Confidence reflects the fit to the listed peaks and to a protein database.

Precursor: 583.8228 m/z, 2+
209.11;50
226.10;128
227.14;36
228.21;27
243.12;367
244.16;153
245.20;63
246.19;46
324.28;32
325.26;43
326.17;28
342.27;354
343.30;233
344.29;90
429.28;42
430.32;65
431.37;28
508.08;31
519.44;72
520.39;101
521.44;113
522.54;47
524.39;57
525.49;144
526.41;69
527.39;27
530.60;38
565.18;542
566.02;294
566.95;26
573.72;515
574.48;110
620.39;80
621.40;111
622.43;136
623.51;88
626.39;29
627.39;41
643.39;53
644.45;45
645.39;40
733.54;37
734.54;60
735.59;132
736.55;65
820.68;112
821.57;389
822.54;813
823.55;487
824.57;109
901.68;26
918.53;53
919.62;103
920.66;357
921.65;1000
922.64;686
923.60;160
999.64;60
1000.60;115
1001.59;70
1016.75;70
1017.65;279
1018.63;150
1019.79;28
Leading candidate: FPVSYVEVVK
Probability: 0.90
Mods: none; Calculated monoisotopic mass: 1165.6383 Da; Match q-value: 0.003; Precursor neutral mass: 1165.631 Da; Stretches of unproven order: F1-P2, Y5-E7, V9-K10
Explained peaks:
| m/z | ion |
|---|---|
| 823.55 | y7 |
| 922.64 | y8 |
| 245.20 | b2 |
| 344.29 | b3 |
| 431.37 | b4 |
| 822.54 | b7 |
| 921.65 | b8 |
| 824.57 | y7 M+1 |
| 923.60 | y8 M+1 |

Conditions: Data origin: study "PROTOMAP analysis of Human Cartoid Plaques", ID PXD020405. Taxonomy: Homo sapiens. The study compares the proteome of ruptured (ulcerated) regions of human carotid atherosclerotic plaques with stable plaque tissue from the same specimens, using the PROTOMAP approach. The sample: material: carotid atherosclerotic plaque tissue; clinical group: carotid atherosclerosis; method: SDS-PAGE in-gel tryptic digest, label-free LC-MS/MS; fraction: gel band 11. Proteolytic enzyme: trypsin. Fragmentation mode: CID. Fragments were measured at unit resolution, so match them within 0.5 m/z.